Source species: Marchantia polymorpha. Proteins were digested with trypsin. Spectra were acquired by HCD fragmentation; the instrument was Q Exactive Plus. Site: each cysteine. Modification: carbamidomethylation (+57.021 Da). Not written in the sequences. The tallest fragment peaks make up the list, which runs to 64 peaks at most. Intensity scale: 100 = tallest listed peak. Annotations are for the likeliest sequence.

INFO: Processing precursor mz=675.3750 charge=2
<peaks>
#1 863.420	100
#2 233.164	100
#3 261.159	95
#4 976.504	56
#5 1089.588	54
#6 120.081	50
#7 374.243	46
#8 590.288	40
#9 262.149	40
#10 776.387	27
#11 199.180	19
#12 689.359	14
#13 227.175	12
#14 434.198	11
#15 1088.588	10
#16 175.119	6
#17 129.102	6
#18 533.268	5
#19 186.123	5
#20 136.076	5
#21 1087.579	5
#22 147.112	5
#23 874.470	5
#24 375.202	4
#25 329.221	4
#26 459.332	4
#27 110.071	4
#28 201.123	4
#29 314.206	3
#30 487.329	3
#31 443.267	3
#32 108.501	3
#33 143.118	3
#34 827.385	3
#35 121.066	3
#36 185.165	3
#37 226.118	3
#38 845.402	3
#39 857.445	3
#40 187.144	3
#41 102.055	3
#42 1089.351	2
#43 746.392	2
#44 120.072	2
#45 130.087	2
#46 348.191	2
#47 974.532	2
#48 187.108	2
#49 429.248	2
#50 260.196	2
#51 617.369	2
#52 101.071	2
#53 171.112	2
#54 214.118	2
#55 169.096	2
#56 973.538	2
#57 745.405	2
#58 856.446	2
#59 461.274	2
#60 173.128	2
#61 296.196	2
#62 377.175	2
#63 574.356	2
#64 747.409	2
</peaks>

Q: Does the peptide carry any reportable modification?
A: Negative.

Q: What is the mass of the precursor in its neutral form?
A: (m/z − 1.00728) × 2 = 1348.735 Da.

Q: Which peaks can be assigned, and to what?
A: 175.119 is y1+ | 262.149 is y2+ | 377.175 is y3+ | 434.198 is y4+ | 533.268 is y5+ | 590.288 is y6+ | 689.359 is y7+ | 776.387 is y8+ | 863.420 is y9+ | 976.504 is y10+ | 1089.588 is y11+ | 261.159 is b2+ | 374.243 is b3+ | 487.329 is b4+ | 574.356 is b5+ | 1088.588 is b11+ | 845.402 is y9-H2O+ | 233.164 is a2+ | 459.332 is a4+ | 169.096 is SV-H2O internal | 173.128 is IS-CO internal | 187.108 is SV internal | 199.180 is IL-CO internal | 201.123 is IS internal | 214.118 is GVG internal | 227.175 is IL internal | 296.196 is LIS-H2O internal | 314.206 is LIS internal | 120.081 is imm F

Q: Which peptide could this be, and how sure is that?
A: FILISSVGVGDSR
Confidence: very high

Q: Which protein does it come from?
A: NAD(P)-binding domain-containing protein (AXG93_4905s1030, A0A176VJ11), residues 199 to 211.

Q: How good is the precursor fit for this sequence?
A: The m/z should be 675.3748 in theory, so the error is +0.3 ppm.

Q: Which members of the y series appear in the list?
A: y1, y2, y3, y4, y5, y6, y7, y8, y9, y10 and y11.

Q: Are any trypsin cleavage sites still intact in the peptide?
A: Zero.